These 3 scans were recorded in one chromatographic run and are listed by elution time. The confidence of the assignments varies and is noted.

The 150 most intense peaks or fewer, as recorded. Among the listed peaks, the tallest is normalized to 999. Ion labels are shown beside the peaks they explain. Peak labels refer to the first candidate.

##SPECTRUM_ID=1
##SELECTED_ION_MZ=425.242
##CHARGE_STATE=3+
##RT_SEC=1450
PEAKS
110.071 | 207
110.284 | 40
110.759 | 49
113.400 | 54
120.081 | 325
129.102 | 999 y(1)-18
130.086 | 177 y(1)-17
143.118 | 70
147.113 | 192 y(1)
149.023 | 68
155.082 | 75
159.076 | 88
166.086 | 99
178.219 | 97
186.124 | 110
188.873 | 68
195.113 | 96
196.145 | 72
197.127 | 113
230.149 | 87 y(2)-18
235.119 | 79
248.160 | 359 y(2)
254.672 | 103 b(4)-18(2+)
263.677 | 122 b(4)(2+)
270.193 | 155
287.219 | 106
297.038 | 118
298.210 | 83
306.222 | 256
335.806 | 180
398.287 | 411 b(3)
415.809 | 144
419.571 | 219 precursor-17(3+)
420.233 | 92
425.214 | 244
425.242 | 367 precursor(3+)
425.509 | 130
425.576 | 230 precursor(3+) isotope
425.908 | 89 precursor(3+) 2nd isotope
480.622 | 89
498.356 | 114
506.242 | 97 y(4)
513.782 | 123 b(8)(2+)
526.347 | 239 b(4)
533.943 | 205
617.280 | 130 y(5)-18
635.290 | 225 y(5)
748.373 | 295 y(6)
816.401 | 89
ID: LKRQLEEETK
Probability correct: 0.95
Formula: C54H96N16O19; Cleavages seen: 6 of 9; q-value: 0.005; Observed mass: 1272.704 Da

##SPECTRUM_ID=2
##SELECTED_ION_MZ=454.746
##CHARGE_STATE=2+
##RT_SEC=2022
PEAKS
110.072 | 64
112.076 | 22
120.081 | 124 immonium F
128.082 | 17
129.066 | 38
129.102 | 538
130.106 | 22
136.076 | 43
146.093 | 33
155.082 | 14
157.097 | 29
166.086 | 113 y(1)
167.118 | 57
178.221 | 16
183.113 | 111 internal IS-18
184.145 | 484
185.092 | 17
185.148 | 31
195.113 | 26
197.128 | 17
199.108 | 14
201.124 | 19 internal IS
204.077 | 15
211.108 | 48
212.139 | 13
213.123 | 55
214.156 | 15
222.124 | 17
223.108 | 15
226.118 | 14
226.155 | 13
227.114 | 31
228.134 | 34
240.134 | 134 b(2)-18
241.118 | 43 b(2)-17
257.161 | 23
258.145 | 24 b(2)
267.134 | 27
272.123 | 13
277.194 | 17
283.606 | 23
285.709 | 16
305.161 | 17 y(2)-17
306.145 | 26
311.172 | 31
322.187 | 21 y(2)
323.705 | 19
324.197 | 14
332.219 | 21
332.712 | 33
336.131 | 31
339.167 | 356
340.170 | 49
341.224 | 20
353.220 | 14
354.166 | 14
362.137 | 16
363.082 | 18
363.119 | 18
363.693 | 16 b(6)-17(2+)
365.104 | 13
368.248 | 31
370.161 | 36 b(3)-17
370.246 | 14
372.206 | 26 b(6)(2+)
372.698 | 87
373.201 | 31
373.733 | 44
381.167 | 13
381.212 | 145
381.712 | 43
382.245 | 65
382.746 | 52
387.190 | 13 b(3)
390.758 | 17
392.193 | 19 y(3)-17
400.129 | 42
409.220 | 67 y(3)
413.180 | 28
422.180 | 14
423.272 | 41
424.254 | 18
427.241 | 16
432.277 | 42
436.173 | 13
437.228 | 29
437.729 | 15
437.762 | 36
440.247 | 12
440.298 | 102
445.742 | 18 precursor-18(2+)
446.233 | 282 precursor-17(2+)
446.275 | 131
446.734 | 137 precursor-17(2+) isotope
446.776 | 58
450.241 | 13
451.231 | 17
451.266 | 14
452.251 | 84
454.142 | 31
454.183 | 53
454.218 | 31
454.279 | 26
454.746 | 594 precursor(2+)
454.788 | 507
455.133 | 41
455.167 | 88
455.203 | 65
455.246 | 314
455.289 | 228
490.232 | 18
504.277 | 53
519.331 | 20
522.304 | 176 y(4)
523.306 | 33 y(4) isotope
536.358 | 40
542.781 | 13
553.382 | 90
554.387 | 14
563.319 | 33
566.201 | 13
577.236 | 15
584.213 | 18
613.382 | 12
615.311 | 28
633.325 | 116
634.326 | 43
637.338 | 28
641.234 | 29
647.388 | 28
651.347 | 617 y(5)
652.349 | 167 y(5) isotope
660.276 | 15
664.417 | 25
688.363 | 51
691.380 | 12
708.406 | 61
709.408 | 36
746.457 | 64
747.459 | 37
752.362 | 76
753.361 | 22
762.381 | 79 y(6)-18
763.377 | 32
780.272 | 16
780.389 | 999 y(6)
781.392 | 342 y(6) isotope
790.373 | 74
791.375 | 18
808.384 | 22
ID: KEEISRF
Probability correct: 0.90
Formula: C40H65N11O13; Cleavages seen: 6 of 6; Observed mass: 907.477 Da

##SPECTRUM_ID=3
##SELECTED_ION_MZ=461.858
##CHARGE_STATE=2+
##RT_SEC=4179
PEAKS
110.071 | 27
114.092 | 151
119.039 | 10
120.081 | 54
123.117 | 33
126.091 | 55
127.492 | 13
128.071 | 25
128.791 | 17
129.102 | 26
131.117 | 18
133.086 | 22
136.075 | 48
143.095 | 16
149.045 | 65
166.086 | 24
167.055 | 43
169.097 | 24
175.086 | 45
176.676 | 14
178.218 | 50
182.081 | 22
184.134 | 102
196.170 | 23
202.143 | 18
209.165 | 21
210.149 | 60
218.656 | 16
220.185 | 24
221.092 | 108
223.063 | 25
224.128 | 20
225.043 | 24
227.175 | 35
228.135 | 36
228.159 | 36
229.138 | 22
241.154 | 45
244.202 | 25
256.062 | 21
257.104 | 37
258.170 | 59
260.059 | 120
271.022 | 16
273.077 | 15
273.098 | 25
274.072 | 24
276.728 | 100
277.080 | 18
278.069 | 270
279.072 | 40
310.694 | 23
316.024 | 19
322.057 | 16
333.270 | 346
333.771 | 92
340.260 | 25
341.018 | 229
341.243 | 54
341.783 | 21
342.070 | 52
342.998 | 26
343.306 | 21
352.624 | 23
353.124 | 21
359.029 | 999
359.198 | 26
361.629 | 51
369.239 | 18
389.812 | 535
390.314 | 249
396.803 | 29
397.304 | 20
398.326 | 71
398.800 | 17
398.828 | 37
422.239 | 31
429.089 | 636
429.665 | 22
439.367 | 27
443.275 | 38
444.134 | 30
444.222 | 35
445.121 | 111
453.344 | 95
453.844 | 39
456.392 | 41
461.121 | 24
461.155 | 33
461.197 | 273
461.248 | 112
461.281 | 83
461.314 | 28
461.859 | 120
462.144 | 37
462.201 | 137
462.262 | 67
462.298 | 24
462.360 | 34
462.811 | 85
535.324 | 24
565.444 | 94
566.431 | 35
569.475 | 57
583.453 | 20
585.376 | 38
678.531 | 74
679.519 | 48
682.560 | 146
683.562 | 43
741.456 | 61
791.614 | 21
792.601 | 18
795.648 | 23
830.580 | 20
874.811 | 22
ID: unidentified
Observed mass: 921.701 Da

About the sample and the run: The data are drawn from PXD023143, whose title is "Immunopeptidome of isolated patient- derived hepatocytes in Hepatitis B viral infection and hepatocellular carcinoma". The sample was taken from Homo sapiens. Sample details: extract: HLA-I bound peptides (immunoprecipitation). The spectra come from peptides that were not subjected to protease digestion. Fragment spectra were generated by HCD and measured on Orbitrap Fusion Lumos.